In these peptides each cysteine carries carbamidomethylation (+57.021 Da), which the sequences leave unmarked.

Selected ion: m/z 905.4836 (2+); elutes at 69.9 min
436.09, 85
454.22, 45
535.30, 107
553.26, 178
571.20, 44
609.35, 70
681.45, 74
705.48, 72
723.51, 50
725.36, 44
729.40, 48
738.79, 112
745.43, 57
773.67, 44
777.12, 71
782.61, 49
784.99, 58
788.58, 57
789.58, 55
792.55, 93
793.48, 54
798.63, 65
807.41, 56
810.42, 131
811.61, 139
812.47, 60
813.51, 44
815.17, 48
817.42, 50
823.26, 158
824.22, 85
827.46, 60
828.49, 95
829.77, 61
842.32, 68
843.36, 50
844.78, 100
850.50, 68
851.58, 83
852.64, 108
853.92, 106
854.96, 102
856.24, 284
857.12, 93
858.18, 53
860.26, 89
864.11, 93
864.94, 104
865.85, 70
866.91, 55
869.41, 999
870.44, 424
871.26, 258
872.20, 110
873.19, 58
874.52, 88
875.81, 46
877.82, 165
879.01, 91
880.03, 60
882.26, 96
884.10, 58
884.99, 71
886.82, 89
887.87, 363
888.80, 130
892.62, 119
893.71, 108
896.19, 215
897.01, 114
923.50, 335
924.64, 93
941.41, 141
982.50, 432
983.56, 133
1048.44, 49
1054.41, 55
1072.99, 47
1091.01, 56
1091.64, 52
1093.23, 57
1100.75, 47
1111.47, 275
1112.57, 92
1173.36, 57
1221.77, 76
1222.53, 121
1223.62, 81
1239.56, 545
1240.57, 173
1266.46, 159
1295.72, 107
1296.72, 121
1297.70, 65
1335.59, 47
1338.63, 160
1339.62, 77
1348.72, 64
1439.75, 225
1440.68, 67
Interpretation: LGTVTVQELPYFDTVK (prob. 99%)
Elemental formula: C84H132N18O26
Monoisotopic mass: 1808.9560 Da
Mass error: -1.9 ppm
Share of listed intensity explained: 43%
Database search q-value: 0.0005
Measured neutral mass: 1808.953 Da
Order not fixed by the main ion series: L1-V4, P10-Y11, D13-K16
Peak assignments: 869.41 is y7 | 1239.56 is y10 | 982.50 is y8 | 870.44 is y7 isotope | 923.50 is b9-H2O | 1111.47 is y9 | 1439.75 is y12 | 553.26 is b6-H2O | 1240.57 is y10 isotope | 1338.63 is y11 | 941.41 is b9 | 983.56 is y8 isotope | 810.42 is b8-H2O | 1222.53 is y10-NH3 | 828.49 is b8 | 924.64 is b9-H2O isotope | 1112.57 is y9 isotope | 1223.62 is y10-NH3 isotope | 1339.62 is y11 isotope | 681.45 is b7-H2O | 609.35 is y5 | 1440.68 is y12 isotope | 1348.72 is b12 | 454.22 is b5-H2O | 571.20 is b6

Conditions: Digestion protease: trypsin. These are CID spectra. Low-resolution MS/MS; allow 0.5 m/z on fragment masses.